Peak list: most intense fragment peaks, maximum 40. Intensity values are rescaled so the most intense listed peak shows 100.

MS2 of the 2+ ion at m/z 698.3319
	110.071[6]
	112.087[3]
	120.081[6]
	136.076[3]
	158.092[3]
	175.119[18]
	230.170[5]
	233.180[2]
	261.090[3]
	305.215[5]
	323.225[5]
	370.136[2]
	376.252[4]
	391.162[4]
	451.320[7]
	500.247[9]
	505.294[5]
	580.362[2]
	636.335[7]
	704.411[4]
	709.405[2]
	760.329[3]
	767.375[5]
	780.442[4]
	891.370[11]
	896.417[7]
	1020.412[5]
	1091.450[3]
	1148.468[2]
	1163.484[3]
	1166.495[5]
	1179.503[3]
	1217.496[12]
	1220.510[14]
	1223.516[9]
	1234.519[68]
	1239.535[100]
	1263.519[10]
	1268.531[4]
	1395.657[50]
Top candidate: (+304.21)-AEMMELN(-17.03)DR
Chance of being right: 0.75
Measured neutral mass: 1394.649 Da
Fragment annotation: {"y1": 175.119, "y4": 500.247, "y6": 760.329, "y7": 891.370, "y8": 1020.412, "b1": 376.252, "b2": 505.294, "b3": 636.335, "b4": 767.375, "b5": 896.417, "y1-NH3": 158.092, "y3-NH3": 370.136, "parent": 1395.657, "R-NH3 immonium": 112.087, "tag ion": 305.215}

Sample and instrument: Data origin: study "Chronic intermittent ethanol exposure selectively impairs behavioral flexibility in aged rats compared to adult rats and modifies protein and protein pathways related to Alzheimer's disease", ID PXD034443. Sample organism: Rattus norvegicus. Recorded for this sample: material: hippocampus; time: young adult (8 weeks old at start); tmt mix: ethanol gavage and water gavage rats; fraction: 14. The peptides result from digestion with trypsin. Acquisition instrument: Q Exactive HF.